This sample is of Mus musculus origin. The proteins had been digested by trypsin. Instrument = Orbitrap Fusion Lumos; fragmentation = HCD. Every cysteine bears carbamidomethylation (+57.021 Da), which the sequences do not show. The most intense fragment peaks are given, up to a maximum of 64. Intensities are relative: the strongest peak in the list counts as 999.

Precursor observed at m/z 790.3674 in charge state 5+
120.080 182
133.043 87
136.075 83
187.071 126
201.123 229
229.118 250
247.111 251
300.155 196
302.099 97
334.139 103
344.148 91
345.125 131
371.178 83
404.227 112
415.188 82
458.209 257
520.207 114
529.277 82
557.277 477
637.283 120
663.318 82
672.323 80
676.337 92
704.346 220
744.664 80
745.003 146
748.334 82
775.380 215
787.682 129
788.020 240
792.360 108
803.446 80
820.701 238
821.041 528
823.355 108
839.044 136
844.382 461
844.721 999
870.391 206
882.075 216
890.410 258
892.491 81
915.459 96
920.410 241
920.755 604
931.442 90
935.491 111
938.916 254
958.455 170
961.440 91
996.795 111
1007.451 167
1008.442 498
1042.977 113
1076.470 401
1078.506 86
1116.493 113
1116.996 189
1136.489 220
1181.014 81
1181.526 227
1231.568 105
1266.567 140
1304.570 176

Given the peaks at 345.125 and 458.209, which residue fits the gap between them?
A residue mass of 113.084, that of leucine or isoleucine (L/I), matches the observed gap of 113.084.

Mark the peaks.
404.227 (y4), 663.318 (y6), 823.355 (y7), 1008.442 (y9), 1136.489 (y10), 637.283 (y11^2), 792.360 (y13^2), 870.391 (y15^2), 938.916 (y16^2), 1007.451 (y17^2), 1042.977 (y18^2), 1116.493 (y19^2), 744.664 (y19^3), 1181.014 (y20^2), 787.682 (y20^3), 820.701 (y21^3), 844.382 (y22^3), 882.075 (y23^3), 920.410 (y24^3), 345.125 (b3), 458.209 (b4), 557.277 (b5), 704.346 (b6), 775.380 (b7), 890.410 (b8), 961.440 (b9), 1076.470 (b10), 1304.570 (b12), 529.277 (a5), 187.071 (AD internal), 201.123 (DL-28 internal), 229.118 (DL internal), 300.155 (ADL internal), 302.099 (DAD internal), 334.139 (FAD internal), 344.148 (DLD internal), 120.080 (imm F), 133.043 (imm C(cam)), 136.075 (imm Y), 745.003 (y19^3 isotope), 788.020 (y20^3 isotope), 821.041 (y21^3 isotope), 844.721 (y22^3 isotope), 1116.996 (y19^2 isotope)

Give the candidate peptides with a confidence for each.
SPCIVFADADLDIAVEFAHHGVFYHQGQCCVAASR
Match confidence: confident

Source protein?
Aldehyde dehydrogenase 1A1 (Aldh1a1, P24549), residues 274 to 308.

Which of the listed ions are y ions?
y4, y6, y7, y9, y10, y11, y13, y15, y16, y17, y18, y19, y20, y21, y22, y23 and y24.